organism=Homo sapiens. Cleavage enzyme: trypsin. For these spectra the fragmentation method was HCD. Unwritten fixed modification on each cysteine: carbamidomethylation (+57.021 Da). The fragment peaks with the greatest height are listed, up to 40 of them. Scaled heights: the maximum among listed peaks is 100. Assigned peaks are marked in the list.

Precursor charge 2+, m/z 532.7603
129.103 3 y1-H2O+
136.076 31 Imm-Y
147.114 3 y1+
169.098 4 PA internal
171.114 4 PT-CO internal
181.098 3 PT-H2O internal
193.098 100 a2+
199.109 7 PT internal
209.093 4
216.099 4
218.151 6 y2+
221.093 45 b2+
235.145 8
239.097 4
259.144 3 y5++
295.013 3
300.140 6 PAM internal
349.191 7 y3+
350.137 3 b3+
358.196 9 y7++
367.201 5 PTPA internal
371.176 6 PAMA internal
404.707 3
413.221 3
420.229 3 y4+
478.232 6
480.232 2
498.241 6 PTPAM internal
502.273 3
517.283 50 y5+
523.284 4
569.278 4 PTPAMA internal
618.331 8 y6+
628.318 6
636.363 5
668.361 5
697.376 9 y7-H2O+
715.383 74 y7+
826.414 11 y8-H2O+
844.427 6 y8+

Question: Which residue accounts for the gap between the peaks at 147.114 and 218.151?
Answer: With a residue mass of 71.037, alanine (A) matches the gap of 71.037.

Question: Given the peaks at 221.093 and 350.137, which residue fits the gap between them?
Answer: The spacing comes out at 129.044. That corresponds to glutamine (Q) with deamidation, residue mass 129.043.

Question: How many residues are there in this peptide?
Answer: A total of 10 residues.

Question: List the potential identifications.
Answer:
- GYQ(+0.98)PTPAMAK (confident)

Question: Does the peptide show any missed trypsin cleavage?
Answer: Zero missed sites.

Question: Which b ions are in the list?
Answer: b2 and b3.